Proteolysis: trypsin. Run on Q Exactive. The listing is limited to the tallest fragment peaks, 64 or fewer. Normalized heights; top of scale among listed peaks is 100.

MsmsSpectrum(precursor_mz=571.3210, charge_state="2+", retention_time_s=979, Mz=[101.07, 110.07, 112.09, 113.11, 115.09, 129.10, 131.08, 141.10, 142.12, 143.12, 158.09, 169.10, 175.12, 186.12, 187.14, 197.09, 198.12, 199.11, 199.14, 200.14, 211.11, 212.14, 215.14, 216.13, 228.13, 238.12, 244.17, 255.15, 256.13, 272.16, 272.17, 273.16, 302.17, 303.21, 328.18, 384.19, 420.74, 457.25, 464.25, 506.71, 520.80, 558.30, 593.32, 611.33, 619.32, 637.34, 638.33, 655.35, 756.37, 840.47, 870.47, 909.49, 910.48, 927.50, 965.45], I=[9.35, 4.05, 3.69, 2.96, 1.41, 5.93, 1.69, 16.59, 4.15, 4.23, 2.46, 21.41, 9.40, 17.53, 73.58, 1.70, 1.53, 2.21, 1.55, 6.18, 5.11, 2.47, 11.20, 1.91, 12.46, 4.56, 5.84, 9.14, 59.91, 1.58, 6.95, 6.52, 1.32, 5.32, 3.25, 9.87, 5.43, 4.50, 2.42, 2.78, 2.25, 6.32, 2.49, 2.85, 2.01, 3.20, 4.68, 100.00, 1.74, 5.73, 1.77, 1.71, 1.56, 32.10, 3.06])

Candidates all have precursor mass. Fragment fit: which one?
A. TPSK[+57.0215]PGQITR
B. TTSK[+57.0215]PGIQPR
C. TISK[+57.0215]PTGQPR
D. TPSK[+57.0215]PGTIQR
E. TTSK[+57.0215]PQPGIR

The answer is C.

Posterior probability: 90%
Assignments: immonium Q at 101.07 | immonium R-17 at 112.09 | y1-17 at 158.09 | y1 at 175.12 | a2 at 187.14 | int(PT) at 199.11 | b2 at 215.14 | int(PTG-18) at 238.12 | y2-17 at 255.15 | int(PTG) at 256.13 | y2 at 272.17 | int(SK[+57.0215]) at 273.16 | b3 at 302.17 | y6(2+) at 328.18 | int(PTGQ) at 384.19 | y7(2+) at 420.74 | y4 at 457.25 | y8(2+) at 464.25 | y9(2+) at 520.80 | y5 at 558.30 | y6-18 at 637.34 | y6-17 at 638.33 | y6 at 655.35 | y7 at 840.47 | b8 at 870.47 | y8-18 at 909.49 | y8-17 at 910.48 | y8 at 927.50